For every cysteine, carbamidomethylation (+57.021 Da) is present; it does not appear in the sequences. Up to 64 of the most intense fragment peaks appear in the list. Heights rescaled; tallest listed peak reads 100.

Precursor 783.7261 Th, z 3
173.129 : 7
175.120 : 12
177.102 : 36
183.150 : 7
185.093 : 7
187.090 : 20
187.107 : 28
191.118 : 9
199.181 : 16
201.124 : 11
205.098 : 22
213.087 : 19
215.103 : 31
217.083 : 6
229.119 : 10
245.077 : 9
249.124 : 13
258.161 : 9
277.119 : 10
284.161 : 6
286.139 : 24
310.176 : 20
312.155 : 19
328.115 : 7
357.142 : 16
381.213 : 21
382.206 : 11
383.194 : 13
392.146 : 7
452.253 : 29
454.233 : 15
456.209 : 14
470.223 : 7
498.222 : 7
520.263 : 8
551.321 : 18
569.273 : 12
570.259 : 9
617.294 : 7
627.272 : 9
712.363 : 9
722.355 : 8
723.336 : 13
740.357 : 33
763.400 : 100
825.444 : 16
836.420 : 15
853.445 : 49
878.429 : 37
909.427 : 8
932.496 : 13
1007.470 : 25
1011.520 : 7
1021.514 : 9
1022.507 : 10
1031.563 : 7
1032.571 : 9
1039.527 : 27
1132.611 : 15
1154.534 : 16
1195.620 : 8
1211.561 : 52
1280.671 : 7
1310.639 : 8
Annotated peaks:
310.176: y2
381.213: y3
452.253: y4
551.321: y5
763.400: y7
382.206: y7++
878.429: y8
1007.470: y9
1154.534: y10
1211.561: y11
1310.639: y12
470.223: b5
740.357: b8
853.445: b9
1039.527: b10
1195.620: b12
722.355: b8-H2O
723.336: b8-NH3
836.420: b9-NH3
1021.514: b10-H2O
1022.507: b10-NH3
183.150: a2
712.363: a8
825.444: a9
177.102: int(GF-CO)
185.093: int(PS)
187.107: int(DV-CO)
205.098: int(GF)
213.087: int(DP)
215.103: int(DV)
217.083: int(ED-CO)
245.077: int(ED)
249.124: int(FE-CO)
277.119: int(FE)
286.139: int(DVA)
312.155: int(PDV)
328.115: int(DPD)
357.142: int(PSGD)
383.194: int(PDVA)
392.146: int(FED)
454.233: int(PDVAA)
456.209: int(PSGDV)
617.294: int(PDVAAY)
Match: LPSGDVNGLWVGFEDPDVAAYK 0.99
Chemical formula: C108H157N25O34
Theoretical neutral mass: 2348.1325 Da
Mass error: +10.2 ppm
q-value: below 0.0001
Precursor neutral mass: 2348.156 Da
Stretches of unproven order: L1-D5, V6-G8, P16-D17, Y21-K22

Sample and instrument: Peptides were generated by digestion with trypsin. For these measurements the instrument was Q Exactive HF.